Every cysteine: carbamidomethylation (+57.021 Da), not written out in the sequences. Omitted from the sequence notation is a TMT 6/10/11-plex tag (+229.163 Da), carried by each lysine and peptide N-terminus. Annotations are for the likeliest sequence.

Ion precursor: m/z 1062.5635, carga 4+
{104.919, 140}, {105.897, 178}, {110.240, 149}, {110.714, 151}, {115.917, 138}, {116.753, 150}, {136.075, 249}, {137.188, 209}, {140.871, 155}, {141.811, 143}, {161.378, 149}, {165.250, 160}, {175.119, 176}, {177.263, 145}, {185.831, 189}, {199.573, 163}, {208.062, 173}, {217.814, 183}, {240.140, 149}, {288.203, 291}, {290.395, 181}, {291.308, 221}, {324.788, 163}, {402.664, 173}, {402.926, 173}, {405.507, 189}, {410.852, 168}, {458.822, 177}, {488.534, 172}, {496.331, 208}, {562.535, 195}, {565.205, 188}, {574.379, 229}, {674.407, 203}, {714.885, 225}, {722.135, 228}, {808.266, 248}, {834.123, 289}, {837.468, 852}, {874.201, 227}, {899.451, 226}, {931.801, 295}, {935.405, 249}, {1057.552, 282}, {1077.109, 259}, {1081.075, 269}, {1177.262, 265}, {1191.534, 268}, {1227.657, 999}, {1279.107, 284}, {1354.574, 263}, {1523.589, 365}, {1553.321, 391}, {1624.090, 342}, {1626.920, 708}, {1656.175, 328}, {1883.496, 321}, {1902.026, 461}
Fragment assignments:
1227.657	b9
837.468	b5
1626.920	y12
288.203	y2
1057.552	b7
136.075	Imm-Y
674.407	b4
175.119	y1
Likeliest peptide: ISPFYYGLGIQNVYDNGTIFEPAILDIKDEDLR
Confidence in the match: tentative
Neutral mass: 4246.225 Da

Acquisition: Sample origin: Mytilus galloprovincialis. Cleavage enzyme: trypsin. Measured on LTQ Orbitrap Elite.